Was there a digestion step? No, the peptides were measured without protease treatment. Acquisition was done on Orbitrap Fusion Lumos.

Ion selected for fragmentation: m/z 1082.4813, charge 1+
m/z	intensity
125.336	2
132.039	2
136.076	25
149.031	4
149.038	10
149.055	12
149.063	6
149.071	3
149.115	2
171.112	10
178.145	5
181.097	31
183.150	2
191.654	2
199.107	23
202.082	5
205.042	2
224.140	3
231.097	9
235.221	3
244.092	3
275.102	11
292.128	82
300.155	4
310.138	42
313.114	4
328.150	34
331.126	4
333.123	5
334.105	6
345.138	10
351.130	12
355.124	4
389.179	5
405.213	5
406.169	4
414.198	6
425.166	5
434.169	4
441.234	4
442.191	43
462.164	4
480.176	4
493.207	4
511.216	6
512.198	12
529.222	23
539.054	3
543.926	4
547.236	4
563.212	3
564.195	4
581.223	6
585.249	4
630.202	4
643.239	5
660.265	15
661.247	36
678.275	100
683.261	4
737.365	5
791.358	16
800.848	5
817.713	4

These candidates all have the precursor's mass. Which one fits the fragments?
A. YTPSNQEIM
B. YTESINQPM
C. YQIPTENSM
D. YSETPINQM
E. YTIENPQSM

Answer: C
Matched ions (b and y): 0 for A, 0 for B, 7 for C, 0 for D and 0 for E.

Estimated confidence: 0.99
Explained peaks: 678.275 y6; 292.128 b2; 442.191 internal-PTEN; 310.138 internal-PTE-H2O; 661.247 y6-NH3; 328.150 internal-PTE; 181.097 internal-PT-H2O; 136.076 imm(Y); 199.107 internal-PT; 529.222 internal-PTENS; 791.358 y7; 660.265 y6-H2O; 351.130 y3; 171.112 internal-PT-CO; 345.138 internal-TEN; 231.097 internal-TE; 581.223 y5; 405.213 b3; 333.123 y3-H2O; 202.082 internal-NS; 441.234 internal-IPTE; 313.114 internal-ENS-H2O; 331.126 internal-ENS; 462.164 y4-H2O; 480.176 y4; 564.195 y5-NH3; 244.092 internal-EN; 563.212 y5-H2O